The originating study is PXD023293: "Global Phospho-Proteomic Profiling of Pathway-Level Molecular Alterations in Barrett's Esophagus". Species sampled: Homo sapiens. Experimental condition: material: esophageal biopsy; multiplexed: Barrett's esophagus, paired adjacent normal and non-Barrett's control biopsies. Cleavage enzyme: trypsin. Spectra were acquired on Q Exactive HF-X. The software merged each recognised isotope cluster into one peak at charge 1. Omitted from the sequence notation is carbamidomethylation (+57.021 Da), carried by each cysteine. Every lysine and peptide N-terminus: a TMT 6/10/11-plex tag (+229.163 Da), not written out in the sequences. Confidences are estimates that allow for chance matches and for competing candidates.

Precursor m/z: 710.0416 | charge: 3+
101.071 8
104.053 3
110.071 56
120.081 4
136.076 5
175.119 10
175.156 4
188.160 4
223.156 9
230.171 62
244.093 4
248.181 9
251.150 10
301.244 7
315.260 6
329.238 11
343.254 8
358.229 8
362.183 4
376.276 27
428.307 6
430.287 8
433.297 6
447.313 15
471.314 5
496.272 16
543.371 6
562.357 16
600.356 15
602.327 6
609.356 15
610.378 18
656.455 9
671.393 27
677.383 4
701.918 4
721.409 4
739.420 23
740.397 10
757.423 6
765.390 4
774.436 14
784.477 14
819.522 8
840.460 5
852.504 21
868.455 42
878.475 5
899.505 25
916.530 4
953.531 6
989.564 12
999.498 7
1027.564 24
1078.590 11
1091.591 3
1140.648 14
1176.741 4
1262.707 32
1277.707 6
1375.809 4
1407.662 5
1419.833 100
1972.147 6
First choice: EHIMQMLQNPDWK
Confidence: 99%
Formula: C89[13C]8H152N22[15N]2O25S2 | Theoretical neutral mass: 2127.1011 Da | Mass error: +0.9 ppm | Species: Homo sapiens | Neutral mass: 2127.103 Da
Peak identities:
101.07,Q immonium
104.05,M immonium
110.07,H immonium
230.17,cleaved tag
376.28,y1
496.27,b2
562.36,y2
609.36,b3
677.38,y3
740.40,b4
774.44,y4
840.46,a5
868.46,b5
999.50,b6